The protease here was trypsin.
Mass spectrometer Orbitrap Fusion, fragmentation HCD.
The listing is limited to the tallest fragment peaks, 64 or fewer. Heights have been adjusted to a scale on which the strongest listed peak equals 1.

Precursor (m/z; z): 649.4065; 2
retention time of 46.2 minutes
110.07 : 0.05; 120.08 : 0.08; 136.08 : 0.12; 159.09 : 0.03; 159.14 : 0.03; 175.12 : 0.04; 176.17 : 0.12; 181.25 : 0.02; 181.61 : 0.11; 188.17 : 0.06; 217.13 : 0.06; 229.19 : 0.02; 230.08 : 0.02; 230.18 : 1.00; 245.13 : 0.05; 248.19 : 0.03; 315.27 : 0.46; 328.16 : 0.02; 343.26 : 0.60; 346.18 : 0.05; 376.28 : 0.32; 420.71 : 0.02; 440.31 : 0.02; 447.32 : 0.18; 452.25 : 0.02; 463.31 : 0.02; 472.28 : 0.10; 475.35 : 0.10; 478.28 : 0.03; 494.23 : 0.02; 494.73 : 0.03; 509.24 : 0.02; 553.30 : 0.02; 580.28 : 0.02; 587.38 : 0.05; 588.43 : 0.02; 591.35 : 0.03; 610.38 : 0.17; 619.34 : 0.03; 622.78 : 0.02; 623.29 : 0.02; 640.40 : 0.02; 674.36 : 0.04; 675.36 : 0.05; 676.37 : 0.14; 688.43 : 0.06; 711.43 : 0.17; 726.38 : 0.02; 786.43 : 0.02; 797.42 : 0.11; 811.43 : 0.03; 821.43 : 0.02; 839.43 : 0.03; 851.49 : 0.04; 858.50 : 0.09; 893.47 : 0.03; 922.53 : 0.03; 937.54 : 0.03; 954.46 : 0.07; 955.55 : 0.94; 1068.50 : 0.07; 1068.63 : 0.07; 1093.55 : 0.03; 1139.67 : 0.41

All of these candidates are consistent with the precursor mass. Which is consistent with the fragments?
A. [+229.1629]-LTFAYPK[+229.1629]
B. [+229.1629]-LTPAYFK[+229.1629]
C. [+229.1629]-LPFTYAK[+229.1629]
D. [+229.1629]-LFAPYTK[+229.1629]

Option C.

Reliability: very strong
Peak annotations:
376.28 → y1+
447.32 → y2+
610.38 → y3+
711.43 → y4+
858.50 → y5+
955.55 → y6+
478.28 → y6++
343.26 → b1+
440.31 → b2+
587.38 → b3+
688.43 → b4+
851.49 → b5+
922.53 → b6+
937.54 → y6-H2O+
315.27 → a1+
640.40 → precursor-H2O++
217.13 → int. PF-CO
245.13 → int. PF
120.08 → immonium F
136.08 → immonium Y